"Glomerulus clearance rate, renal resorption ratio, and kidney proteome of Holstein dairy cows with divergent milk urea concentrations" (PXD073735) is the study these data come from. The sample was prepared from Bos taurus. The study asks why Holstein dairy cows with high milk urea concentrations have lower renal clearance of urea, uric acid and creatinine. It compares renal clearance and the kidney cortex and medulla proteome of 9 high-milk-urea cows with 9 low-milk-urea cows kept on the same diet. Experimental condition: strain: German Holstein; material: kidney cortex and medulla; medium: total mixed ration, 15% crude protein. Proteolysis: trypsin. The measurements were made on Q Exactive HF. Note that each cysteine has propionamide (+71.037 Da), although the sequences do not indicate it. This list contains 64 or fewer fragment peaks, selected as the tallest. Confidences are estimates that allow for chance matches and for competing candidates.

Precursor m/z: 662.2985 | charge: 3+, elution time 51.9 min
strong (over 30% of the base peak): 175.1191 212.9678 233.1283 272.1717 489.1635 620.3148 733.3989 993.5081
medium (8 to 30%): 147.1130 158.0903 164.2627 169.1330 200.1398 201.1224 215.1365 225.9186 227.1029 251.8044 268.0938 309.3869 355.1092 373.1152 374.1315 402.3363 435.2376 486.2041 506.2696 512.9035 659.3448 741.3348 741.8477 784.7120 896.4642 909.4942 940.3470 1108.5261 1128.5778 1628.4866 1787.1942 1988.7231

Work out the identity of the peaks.
y1 +R at 175.12; y2 +P at 272.17; y3 +Y at 435.24; y4 +A at 506.27; y5 +N at 620.31; y6 +L at 733.40; y7 +Y at 896.46; y8 +P at 993.51; y9 +D at 1108.53; y12++ +PEM[+15.9949] at 741.33; y1-NH3 at 158.09; b3-H2O at 373.12; b4-H2O at 486.20; int(SI) at 201.12; int(PE) at 227.10; int(PEM[+15.9949]D) at 489.16

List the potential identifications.
ECSIPEM[+15.9949]DPYLNAYPR, 99%

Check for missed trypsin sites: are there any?
Zero.

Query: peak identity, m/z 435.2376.
The ion y3 accounts for m/z 435.2376: the last 3 residues (YPR), charge 1+.

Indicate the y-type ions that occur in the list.
y1, y2, y3, y4, y5, y6, y7, y8, y9 and y12.